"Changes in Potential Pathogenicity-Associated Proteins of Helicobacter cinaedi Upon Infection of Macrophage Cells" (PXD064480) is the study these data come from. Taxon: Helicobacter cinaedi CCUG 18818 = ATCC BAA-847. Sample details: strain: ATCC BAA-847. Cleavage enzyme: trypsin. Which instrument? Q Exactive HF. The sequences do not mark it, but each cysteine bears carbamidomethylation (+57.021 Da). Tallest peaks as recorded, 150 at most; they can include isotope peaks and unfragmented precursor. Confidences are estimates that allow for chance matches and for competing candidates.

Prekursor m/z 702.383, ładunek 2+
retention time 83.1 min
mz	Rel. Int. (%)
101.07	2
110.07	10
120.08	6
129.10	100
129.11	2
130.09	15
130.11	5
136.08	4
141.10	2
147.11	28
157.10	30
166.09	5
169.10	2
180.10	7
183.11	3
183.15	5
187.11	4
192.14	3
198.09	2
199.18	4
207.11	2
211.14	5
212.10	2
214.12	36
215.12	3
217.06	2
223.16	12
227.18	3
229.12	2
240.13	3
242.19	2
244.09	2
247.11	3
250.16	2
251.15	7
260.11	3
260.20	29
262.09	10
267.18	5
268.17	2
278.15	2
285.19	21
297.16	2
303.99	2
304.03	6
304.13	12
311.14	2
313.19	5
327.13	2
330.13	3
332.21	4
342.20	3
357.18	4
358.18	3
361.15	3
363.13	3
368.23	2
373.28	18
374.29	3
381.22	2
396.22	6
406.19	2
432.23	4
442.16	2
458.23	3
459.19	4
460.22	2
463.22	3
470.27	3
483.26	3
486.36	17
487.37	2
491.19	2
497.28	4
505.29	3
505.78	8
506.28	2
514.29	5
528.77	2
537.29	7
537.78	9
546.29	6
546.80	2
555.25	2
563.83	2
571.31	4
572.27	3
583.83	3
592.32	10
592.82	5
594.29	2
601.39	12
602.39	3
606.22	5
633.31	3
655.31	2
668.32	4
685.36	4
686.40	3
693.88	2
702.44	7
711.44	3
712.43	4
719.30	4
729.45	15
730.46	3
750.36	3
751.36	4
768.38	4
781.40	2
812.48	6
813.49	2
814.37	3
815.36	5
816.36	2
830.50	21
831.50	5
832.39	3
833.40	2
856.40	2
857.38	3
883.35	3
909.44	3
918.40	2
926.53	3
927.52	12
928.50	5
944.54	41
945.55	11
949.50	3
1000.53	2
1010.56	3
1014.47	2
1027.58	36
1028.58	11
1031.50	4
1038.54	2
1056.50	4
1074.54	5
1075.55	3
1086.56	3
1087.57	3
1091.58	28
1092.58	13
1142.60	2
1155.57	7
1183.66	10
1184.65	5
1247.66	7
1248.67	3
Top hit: GVGVM(+15.99)NTQDLLLK
ID confidence: 99%
Formula: C60H106N16O20S | Calculated monoisotopic mass: 1402.7490 Da | Share of listed intensity explained: 68% | Bonds covered: 11 of 12 | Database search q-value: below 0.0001 | Source protein: S-ribosylhomocysteine lyase (ygaG, A0AAI8QHG8) | Order not shown by the fragments: G1-V2
Ions assigned: 129.10 a2+ | 944.54 y8+ | 214.12 b3+ | 1027.58 y9-CH4SO+ | 157.10 b2+ | 260.20 y2+ | 1091.58 y9+ | 147.11 y1+ | 285.19 a4+ | 830.50 y7+ | 373.28 y3+ | 486.36 y4+ | 130.09 y1-NH3+ | 729.45 y6+ | 1092.58 y9+ iso1 | 304.13 int(GVM(+15.99)) | 927.52 y8-NH3+ | 601.39 y5+ | 1028.58 y9-CH4SO+ iso1 | 945.55 y8+ iso1 | 262.09 int(M(+15.99)N) | 537.78 y9-NH3++ | 1247.66 y11+ | 537.29 y9-H2O++ | 546.29 y9++ | 812.48 y7-H2O+ | 396.22 b5-CH4SO+ | 514.29 y9-CH4SO++ | 313.19 b4+ | 831.50 y7+ iso1 | 1074.54 y9-NH3+ | 130.11 a2+ iso1 | 459.19 int(NTQD) | 712.43 y6-NH3+ | 199.18 int(LL-CO) | 357.18 int(QDL) | 432.23 a5+ | 1031.50 b10+ | 361.15 int(VM(+15.99)N) | 363.13 int(M(+15.99)NT) | 247.11 int(VM(+15.99)) | 926.53 y8-H2O+ | 227.18 int(LL) | 215.12 b3+ iso1 | 730.46 y6+ iso1 | 711.44 y6-H2O+ | 602.39 y5+ iso1 | 374.29 y3+ iso1 | 342.20 int(DLL) | 1248.67 y11+ iso1 | 458.23 int(TQDL) | 1014.47 b10-NH3+ | 546.80 y9++ iso1 | 460.22 b5+ | 242.19 y2-H2O+ | 487.37 y4+ iso1 | 918.40 b9+ | 491.19 int(M(+15.99)NTQ) | 229.12 int(DL) | 693.88 parent-NH3++ | 813.49 y7-H2O+ iso1 | 101.07 imm. Q | 244.09 int(QD)
Likely interfering peptide: HIVFFEAVGGSDK, 2+, precursor 703.36. Ions: 251.15 b2+ | 463.22 y5+ | 1000.53 b9+ | 1056.50 y10+ | 1155.57 y11+